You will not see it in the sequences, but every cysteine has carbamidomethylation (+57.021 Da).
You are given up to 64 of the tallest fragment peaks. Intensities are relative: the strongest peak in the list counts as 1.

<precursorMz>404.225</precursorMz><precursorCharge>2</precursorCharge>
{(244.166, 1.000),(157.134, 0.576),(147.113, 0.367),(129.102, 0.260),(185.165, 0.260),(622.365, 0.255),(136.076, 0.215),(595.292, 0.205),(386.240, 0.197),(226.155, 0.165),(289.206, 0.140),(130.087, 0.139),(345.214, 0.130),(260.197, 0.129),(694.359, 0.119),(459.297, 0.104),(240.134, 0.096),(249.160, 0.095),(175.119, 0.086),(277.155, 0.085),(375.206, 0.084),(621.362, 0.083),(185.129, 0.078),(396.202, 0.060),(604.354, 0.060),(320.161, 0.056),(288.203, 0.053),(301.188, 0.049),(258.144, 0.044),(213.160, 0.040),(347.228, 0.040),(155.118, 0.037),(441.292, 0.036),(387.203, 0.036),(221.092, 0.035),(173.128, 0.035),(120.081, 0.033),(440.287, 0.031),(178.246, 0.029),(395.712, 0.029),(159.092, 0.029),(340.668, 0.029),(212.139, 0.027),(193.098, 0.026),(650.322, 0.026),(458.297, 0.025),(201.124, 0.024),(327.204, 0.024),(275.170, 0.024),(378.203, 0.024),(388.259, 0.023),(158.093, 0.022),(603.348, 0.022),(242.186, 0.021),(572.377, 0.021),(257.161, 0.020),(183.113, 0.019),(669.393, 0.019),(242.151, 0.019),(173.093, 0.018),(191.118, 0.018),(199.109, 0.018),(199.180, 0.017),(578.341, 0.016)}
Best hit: IVGYMPK (prob. 98%)
Modifications: none
Elemental formula: C38H62N8O9S
Calculated mass: 806.4360 Da
Cleavages seen: 5 of 6
Protein match: Thioredoxin (Moth_0927, Q2RJZ5)
Precursor neutral mass: 806.435 Da
Assigned peaks:
ion	m/z
y1-H2O	129.102
y1-NH3	130.087
Y immonium	136.076
y1	147.113
a2	185.165
GY-CO internal	193.098
b2	213.160
GY internal	221.092
y2-H2O	226.155
a3	242.186
y2	244.166
VGY internal	320.161
y3	375.206
parent-NH3 2+	395.712
y5	595.292
y6	694.359

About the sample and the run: Species of origin: Moorella thermoacetica ATCC 39073. Proteins extracted with 1% SDS and 8 M urea, sonicated, trypsin digested, C18 spin column cleanup; EASY-nano-LC 1200 coupled to Orbitrap Fusion Lumos, DDA, label-free. Protein digestion was performed with trypsin. Instrument: Orbitrap Fusion Lumos, HCD.